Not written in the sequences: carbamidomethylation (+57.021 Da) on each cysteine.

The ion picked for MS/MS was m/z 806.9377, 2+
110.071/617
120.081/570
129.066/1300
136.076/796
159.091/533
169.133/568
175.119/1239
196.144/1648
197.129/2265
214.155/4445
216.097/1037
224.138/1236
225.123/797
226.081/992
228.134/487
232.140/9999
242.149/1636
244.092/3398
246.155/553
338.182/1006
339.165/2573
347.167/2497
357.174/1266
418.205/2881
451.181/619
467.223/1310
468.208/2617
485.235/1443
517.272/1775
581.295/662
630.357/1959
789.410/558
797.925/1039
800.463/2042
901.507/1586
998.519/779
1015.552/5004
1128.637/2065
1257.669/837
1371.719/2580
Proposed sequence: QINEINTGILVAN[Deamidated]GR
Probability correct: 0.99
Alternatives: none
Modified residues: deamidation on N13; Mass error: +1.7 ppm; Intensity explained: 86%; Cleavages seen: 12 of 14; Order not shown by the fragments: Q1-I2, G8-I9
Labelled peaks: 175.12 = y1, 214.16 = a2, 216.10 = internal-NT, 224.14 = b2-H2O, 225.12 = b2-NH3, 226.08 = internal-NE-H2O, 228.13 = internal-IN, 232.14 = y2, 242.15 = b2, 244.09 = internal-NE, 338.18 = b3-H2O, 339.17 = b3-NH3, 347.17 = y3, 357.17 = internal-INE, 418.21 = y4, 467.22 = b4-H2O, 468.21 = b4-NH3, 485.24 = b4, 517.27 = y5, 581.30 = b5-NH3, 630.36 = y6, 797.93 = prec-H2O++, 800.46 = y8, 901.51 = y9, 998.52 = y10-NH3, 1015.55 = y10, 1128.64 = y11, 1257.67 = y12, 1371.72 = y13

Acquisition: Digestion was done with trypsin. Instrument used: Q Exactive. Fragmentation used: HCD.